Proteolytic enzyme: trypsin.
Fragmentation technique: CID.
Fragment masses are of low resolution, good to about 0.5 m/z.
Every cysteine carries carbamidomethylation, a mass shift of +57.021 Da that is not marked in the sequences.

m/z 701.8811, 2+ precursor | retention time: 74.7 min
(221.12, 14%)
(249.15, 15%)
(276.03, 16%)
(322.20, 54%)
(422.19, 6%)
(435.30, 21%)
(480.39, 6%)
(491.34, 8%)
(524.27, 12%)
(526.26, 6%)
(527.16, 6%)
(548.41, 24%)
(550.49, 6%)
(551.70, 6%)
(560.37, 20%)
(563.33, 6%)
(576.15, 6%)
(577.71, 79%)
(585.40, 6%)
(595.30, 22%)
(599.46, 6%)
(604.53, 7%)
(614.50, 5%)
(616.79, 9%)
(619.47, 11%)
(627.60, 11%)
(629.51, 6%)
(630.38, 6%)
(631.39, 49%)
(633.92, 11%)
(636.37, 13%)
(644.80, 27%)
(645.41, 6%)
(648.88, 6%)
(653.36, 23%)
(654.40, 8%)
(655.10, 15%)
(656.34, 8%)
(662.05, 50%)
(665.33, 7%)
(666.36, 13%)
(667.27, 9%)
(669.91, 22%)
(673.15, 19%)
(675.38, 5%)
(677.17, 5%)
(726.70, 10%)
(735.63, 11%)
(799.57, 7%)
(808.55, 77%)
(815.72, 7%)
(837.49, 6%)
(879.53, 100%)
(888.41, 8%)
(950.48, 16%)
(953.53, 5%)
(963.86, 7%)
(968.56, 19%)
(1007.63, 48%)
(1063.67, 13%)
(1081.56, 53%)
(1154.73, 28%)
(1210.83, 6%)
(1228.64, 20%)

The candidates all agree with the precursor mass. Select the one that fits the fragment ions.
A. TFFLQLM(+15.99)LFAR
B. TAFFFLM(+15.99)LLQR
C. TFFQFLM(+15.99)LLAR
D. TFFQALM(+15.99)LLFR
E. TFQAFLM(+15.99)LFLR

TFFQALM(+15.99)LLFR, labeled D. b and y ions with a match: 6 for A, 2 for B, 8 for C, 14 for D and 9 for E.

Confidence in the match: 99%
Assigned peaks:
879.53 y7
577.71 y9++
808.55 y6
322.20 y2
1081.56 b9
1007.63 y8
1154.73 y9
548.41 y4
595.30 b5
435.30 y3
1228.64 b10
968.56 b8
950.48 b8-H2O
249.15 b2
221.12 a2
1063.67 b9-H2O
524.27 b4
837.49 b7-H2O